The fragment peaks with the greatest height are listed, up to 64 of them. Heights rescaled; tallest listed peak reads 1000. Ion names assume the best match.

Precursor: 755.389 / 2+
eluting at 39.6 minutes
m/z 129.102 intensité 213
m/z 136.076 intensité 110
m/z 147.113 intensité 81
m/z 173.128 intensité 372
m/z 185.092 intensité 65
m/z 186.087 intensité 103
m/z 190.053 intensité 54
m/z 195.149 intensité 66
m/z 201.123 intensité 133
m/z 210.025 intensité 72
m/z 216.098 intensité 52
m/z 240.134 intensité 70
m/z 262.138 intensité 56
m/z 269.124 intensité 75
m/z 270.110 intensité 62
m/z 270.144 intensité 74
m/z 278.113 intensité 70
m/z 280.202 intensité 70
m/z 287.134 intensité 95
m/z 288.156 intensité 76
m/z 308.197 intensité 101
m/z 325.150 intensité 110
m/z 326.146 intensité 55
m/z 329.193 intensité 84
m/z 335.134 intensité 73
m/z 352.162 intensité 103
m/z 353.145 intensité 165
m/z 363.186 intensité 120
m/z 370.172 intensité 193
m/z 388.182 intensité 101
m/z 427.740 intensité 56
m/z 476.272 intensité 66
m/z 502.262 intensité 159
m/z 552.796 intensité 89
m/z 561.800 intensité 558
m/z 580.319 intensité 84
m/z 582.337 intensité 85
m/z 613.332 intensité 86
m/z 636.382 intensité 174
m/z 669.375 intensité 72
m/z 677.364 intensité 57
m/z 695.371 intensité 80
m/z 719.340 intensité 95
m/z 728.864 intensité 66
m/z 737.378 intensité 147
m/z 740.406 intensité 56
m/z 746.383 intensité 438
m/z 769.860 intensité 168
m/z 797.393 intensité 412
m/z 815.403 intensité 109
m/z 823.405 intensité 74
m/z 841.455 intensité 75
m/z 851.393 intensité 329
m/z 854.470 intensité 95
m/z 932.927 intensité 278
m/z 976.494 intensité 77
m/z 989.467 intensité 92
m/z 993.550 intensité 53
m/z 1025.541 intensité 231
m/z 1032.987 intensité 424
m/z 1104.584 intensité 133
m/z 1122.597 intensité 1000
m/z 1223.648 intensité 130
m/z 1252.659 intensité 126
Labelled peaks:
y1-H2O 129.10
y1 147.11
b2 186.09
y2 262.14
b3-H2O 269.12
b3-NH3 270.11
b3 287.13
int PPI 308.20
y3 363.19
b4-H2O 370.17
b4 388.18
y4 476.27
y9-H2O++ 552.80
y9++ 561.80
y5 613.33
b7-H2O 677.36
b7 695.37
precursor-H2O++ 746.38
y6-H2O 797.39
y6 815.40
y8 1025.54
y9-H2O 1104.58
y9 1122.60
y10 1223.65
Possible sequences:
1. QGTTPPIW(ox)HLTDK, 90%
Mods: oxidation on W8 | Elemental formula: C68H104N18O21 | Monoisotopic mass: 1508.7623 Da | Matched intensity: 50% | Bond coverage: 10 of 12 | Protein match: Double-stranded RNA-specific adenosine deaminase (ADAR, P55265) | Species: Homo sapiens | Neutral mass: 1508.763 Da | Stretches of unproven order: Q1-G2, P6-I7

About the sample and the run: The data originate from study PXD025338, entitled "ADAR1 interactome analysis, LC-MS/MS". Sample from Homo sapiens. Sample conditions: strain: HEK-293T; material: cells. Proteins were proteolysed with trypsin. Recorded with HCD fragmentation (instrument: Q Exactive).